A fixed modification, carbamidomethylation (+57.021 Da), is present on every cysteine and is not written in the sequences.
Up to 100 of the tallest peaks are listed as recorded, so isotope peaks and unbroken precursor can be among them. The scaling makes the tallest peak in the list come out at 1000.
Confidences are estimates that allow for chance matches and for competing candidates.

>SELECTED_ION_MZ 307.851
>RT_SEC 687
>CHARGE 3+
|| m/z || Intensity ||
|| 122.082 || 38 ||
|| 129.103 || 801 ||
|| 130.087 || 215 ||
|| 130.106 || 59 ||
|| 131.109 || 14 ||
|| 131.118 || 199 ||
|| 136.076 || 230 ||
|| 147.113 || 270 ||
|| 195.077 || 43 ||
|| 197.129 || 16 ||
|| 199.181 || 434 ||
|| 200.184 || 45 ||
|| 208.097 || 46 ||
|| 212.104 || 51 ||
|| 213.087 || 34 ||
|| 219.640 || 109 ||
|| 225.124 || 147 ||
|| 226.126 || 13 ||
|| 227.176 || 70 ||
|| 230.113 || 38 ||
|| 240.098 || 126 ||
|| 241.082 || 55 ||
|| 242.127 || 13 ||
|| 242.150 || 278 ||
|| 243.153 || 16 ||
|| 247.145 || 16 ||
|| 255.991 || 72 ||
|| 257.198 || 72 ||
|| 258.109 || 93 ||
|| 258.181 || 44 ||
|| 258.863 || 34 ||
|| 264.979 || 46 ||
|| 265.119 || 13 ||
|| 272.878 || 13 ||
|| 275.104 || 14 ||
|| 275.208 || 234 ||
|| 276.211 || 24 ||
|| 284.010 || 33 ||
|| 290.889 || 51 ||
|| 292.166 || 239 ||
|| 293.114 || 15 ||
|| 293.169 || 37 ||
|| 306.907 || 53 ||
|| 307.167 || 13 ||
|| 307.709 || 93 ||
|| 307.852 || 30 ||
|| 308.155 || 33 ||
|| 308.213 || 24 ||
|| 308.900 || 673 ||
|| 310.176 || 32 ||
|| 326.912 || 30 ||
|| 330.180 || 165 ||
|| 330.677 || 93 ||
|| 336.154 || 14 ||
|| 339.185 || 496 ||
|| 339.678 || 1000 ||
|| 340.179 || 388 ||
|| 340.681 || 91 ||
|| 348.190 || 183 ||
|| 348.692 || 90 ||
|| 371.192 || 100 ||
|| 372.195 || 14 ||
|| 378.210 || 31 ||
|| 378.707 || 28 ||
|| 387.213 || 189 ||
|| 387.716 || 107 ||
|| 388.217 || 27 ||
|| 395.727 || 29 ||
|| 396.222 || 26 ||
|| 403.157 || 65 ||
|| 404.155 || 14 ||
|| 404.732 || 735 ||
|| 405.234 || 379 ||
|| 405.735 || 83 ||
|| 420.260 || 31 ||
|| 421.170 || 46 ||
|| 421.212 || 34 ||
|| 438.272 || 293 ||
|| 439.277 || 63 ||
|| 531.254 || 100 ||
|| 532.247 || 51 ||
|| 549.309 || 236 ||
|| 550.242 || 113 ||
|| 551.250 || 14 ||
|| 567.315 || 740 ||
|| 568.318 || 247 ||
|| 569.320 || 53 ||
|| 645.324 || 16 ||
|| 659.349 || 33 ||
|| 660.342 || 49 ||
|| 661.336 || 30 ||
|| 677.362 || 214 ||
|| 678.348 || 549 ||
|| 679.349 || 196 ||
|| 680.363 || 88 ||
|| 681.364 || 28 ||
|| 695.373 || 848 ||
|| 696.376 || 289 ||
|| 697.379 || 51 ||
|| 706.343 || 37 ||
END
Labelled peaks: 339.678 (y5-NH3^2); 695.373 (y5); 129.103 (y1-H2O); 567.315 (y4); 404.732 (y6^2); 678.348 (y5-NH3); 339.185 (y5-H2O^2); 199.181 (a2); 340.179 (y5-NH3^2 iso1); 405.234 (y6^2 iso1); 438.272 (y3); 696.376 (y5 iso1); 242.150 (int(IQ)); 147.113 (y1); 568.318 (y4 iso1); 292.166 (int(YK)); 549.309 (y4-H2O); 275.208 (y2); 136.076 (Imm-Y); 130.087 (y1-NH3); 677.362 (y5-H2O); 679.349 (y5-NH3 iso1); 348.190 (y5^2); 240.098 (int(QE-H2O)); 219.640 (y3^2); 371.192 (int(IQE)); 258.109 (int(QE)); 340.681 (y5-NH3^2 iso2); 348.692 (y5^2 iso1); 405.735 (y6^2 iso2); 257.198 (y2-H2O); 227.176 (b2); 439.277 (y3 iso1); 130.106 (y1-H2O iso1); 569.320 (y4 iso2); 697.379 (y5 iso2); 421.170 (int(QEY)); 200.184 (a2 iso1); 258.181 (y2-NH3); 230.113 (int(QE-CO)); 293.169 (int(YK) iso1); 421.212 (int(EYK)); 420.260 (y3-H2O); 307.852 (p^3); 395.727 (y6-H2O^2); 396.222 (y6-NH3^2); 276.211 (y2 iso1); 243.153 (int(IQ) iso1); 293.114 (int(EY)); 372.195 (int(IQE) iso1); 275.104 (int(EY-H2O)); 131.109 (y1-H2O iso2); 265.119 (int(EY-CO))
Candidate: IIQEYKK
Chance of being right: 99%
Alternative assignments: -
Modified residues: none
Calculated mass: 920.5331 Da
Backbone bonds with an ion: 6 of 6
Organism: Homo sapiens
Order taken from the database: none

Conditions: Sample from Homo sapiens. Digestion of the proteins employed trypsin. How were the ions fragmented? By HCD.